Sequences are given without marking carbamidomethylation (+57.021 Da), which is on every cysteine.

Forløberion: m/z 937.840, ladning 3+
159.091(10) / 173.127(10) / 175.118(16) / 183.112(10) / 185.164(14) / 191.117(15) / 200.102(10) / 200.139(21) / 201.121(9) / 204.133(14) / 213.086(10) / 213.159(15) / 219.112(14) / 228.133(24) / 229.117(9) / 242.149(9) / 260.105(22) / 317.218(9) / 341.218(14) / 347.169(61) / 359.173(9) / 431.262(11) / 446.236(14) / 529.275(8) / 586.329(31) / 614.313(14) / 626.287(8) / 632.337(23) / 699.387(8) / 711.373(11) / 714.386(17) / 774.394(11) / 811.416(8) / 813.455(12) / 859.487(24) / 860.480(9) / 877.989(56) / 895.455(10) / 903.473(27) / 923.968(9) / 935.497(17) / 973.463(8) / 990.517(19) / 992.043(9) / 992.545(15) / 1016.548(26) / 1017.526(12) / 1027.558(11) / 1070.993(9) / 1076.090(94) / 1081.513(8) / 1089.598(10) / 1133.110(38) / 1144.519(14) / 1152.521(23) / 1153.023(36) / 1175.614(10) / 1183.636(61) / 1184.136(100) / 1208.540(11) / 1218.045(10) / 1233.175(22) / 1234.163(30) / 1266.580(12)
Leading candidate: FAQVTNPAIDPLREGLVMSLEVNLGK, probability 99%
PTMs: none
Monoisotopic mass: 2810.5001 Da
Share of listed intensity explained: 61%
Cleavages seen: 15 of 25
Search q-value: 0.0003
Observed mass: 2810.498 Da
Residues the ladder does not order: F1-A2, P11-L16, S19-V22, G25-K26
Peak annotations:
173.127	VT-CO internal
183.112	VT-H2O internal
185.164	LV-CO internal
191.117	a2
200.102	AQ internal
200.139	QV-CO internal
201.121	VT internal
204.133	y2
213.086	DP internal
213.159	LV internal
219.112	b2
228.133	QV internal
229.117	ID internal
317.218	y3
347.169	b3
431.262	y4
446.236	b4
529.275	b5-H2O
811.416	b8-H2O
859.487	y8
877.989	y16++
935.497	y17++
990.517	y9
992.043	y18++
992.545	y18++ isotope
1027.558	y19++
1076.090	y20++
1089.598	y10
1133.110	y21++
1183.636	y22++
1184.136	y22++ isotope
1233.175	y23++

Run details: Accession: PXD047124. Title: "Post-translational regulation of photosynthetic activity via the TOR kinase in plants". Species sampled: Nicotiana benthamiana. Recorded for this sample: material: leaf; treatment: vehicle (DMSO). The proteins had been digested by trypsin. How were the spectra acquired? On Q Exactive, using HCD.